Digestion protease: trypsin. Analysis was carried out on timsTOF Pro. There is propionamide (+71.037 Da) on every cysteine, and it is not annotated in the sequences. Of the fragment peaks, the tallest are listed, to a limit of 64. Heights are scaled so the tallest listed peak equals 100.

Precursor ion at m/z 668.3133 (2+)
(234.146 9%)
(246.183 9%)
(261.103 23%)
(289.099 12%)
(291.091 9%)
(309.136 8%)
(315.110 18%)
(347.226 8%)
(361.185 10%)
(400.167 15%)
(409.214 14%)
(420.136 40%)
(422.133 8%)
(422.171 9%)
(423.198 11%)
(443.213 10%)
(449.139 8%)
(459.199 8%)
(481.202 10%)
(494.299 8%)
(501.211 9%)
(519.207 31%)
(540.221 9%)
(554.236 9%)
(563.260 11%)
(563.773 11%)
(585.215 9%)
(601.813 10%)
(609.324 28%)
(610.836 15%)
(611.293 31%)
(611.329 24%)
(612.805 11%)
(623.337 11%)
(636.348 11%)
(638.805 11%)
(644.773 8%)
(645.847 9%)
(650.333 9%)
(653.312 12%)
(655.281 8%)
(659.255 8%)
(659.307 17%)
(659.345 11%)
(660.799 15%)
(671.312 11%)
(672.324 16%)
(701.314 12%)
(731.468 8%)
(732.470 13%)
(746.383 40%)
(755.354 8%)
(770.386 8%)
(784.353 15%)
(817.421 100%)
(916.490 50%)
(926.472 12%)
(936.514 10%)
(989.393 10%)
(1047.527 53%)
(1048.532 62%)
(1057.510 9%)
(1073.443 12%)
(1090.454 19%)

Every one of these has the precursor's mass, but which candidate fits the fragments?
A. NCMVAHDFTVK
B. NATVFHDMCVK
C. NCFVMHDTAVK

The peptide is NCMVAHDFTVK (A).

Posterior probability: 0.99
Labelled peaks:
* 817.421 = y7
* 1048.532 = y9 M+1
* 1047.527 = y9
* 916.490 = y8
* 420.136 = b3
* 746.383 = y6
* 519.207 = b4
* 611.293 = y10^2
* 609.324 = y5
* 261.103 = a2
* 1090.454 = b9
* 659.307 = precursor-H2O^2
* 409.214 = y7^2
* 289.099 = b2
* 423.198 = internal VAHD
* 989.393 = b8
* 501.211 = internal HDFT
* 246.183 = y2
* 347.226 = y3
* 494.299 = y4